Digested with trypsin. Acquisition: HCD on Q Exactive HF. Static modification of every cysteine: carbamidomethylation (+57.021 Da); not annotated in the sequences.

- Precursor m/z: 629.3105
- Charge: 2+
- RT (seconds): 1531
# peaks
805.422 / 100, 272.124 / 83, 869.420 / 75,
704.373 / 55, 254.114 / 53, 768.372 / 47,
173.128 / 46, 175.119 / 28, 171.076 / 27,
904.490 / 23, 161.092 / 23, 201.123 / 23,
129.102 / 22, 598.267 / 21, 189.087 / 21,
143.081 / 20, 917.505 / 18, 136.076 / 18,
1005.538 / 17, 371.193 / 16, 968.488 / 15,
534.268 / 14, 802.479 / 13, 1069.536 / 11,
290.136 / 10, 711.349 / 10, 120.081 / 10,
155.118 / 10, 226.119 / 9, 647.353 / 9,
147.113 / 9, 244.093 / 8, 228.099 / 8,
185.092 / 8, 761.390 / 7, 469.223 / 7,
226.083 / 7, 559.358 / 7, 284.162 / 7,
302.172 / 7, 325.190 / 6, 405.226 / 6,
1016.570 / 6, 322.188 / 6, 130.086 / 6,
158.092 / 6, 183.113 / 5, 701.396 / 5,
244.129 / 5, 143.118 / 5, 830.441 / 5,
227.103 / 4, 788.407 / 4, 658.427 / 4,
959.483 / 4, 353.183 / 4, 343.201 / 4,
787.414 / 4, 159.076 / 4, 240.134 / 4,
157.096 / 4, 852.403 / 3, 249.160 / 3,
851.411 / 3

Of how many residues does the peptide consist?
The peptide is 11 residues long.

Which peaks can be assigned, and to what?
175.119  y1+ +R
322.188  y2+ +F
469.223  y3+ +M(+15.99)
598.267  y4+ +E
711.349  y5+ +I
768.372  y6+ +G
869.420  y7+ +T
968.488  y8+ +V
1069.536  y9+ +T
189.087  b2+ +ST
290.136  b3+ +T
158.092  y1-NH3+
405.226  y3-CH4SO+
534.268  y4-CH4SO+
647.353  y5-CH4SO+
704.373  y6-CH4SO+
805.422  y7-CH4SO+
851.411  y7-H2O+
904.490  y8-CH4SO+
1005.538  y9-CH4SO+
171.076  b2-H2O+
272.124  b3-H2O+
371.193  b4-H2O+
161.092  a2+
159.076  internal-TG
173.128  internal-TV-CO
183.113  internal-TV-H2O
201.123  internal-TV
284.162  internal-TTV-H2O
302.172  internal-TTV
120.081  F immonium

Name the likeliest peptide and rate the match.
* STTVTGIEM(+15.99)FR - secure, 99%